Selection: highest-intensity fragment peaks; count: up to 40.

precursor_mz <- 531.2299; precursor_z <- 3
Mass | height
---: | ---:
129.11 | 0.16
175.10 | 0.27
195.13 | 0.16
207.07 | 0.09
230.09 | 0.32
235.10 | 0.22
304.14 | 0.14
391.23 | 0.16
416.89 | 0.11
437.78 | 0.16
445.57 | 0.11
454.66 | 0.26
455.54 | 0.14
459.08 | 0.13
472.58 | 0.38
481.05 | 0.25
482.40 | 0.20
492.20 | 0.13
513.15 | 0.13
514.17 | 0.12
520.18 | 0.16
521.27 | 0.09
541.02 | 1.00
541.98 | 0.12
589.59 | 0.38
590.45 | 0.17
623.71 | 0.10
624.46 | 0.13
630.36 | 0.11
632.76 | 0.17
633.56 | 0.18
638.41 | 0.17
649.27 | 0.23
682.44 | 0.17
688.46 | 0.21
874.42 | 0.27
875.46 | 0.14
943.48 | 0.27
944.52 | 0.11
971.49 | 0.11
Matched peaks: 175.10 [y1]; 304.14 [y2]; 391.23 [y3]; 520.18 [y4]; 649.27 [y5]; 874.42 [y7]; 437.78 [y7++]; 589.59 [y9++]; 638.41 [y10++]; 230.09 [b2]; 472.58 [b8++]; 541.02 [y9-H3PO4++]; 632.76 [y11-H3PO4++]; 943.48 [b8 or y8-H3PO4]; 875.46 [y7 M+1]
What it could be:
1) TQSPHS[Phospho]PKEESER [0.95]
Elemental formula: C61H99N20O28P; Intensity explained: 53%; Backbone bonds with an ion: 9 of 12; Organism: Mus musculus; Neutral mass: 1590.668 Da

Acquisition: Organism: Mus musculus. Instrument used: Orbitrap Fusion Lumos. MS2 resolution: low (0.5 m/z tolerance).